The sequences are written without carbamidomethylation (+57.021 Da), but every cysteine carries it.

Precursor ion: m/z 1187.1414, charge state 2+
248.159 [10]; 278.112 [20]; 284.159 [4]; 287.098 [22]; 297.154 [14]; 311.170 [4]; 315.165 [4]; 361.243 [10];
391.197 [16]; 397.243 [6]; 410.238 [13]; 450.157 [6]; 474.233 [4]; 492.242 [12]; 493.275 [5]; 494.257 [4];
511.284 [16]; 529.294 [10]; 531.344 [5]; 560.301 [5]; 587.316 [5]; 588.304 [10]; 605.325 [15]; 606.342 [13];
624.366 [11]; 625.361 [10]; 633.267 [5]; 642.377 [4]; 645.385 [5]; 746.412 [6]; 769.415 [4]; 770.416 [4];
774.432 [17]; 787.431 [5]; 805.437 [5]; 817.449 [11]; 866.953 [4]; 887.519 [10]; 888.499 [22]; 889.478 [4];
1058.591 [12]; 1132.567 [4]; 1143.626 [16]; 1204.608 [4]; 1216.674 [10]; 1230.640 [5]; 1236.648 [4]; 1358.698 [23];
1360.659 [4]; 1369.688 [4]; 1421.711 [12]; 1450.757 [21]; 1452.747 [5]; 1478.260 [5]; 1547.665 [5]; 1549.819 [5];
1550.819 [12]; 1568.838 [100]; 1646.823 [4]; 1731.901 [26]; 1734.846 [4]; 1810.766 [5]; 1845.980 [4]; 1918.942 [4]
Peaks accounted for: {"y17": 1568.84, "y18": 1731.90, "y15": 1358.70, "y9": 888.50, "b11": 1143.63, "b5-H2O": 511.28, "b3-H2O": 297.15, "b4-H2O": 410.24, "y17-H2O": 1550.82, "y11": 1058.59, "y8": 817.45, "b6-H2O": 624.37, "b5": 529.29, "b6-NH3": 625.36, "y7": 746.41, "y12^2": 587.32, "b7-H2O": 787.43, "y13": 1230.64, "b7": 805.44, "b3": 315.17, "b14-NH3": 1369.69, "b6": 642.38}
Match: NLSLTLYPIGAGDAVAAGTLAAWK 90%
Formula: C109H173N27O32
Intensity explained: 51%
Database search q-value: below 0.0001
Protein match: Carbohydrate kinase PfkB domain-containing protein (PTTT1_LOCUS51818, A0A8J9TZ84)
Position in protein: 292-315
Order not shown by the fragments: N1-S3, L4-T5, P8-I9, G10-A11, A14-V15, G18-K24

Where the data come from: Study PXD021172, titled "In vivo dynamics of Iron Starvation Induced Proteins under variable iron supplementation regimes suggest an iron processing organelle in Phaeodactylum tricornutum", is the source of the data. The sample is from Phaeodactylum tricornutum. Experimental condition: material: cells. The peptides result from digestion with trypsin. Data were collected on Q Exactive Plus.